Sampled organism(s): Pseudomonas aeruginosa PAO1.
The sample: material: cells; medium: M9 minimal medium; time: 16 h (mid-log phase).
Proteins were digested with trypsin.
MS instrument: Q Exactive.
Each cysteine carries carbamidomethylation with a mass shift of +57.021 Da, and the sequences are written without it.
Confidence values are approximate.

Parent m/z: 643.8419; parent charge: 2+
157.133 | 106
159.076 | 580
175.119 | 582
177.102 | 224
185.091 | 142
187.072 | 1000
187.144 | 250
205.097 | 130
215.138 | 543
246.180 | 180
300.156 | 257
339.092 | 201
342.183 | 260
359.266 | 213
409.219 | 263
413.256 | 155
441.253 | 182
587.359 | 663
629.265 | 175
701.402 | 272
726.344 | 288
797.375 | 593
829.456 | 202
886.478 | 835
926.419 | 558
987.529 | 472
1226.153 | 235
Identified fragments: y2 (246.180); y3 (359.266); y5 (587.359); y6 (701.402); y7 (829.456); y8 (886.478); y9 (987.529); b2 (187.072); b3 (300.156); b8 (797.375); a2 (159.076); internal LT-CO (187.144); internal LT (215.138); internal PML (342.183); internal PMLV (441.253)
Best hit: GELTGQNPMLVK
Estimated probability: 99%
Mods: none
Calculated mass: 1285.6700 Da
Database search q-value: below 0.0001
Stretches of unproven order: G1-E2, V11-K12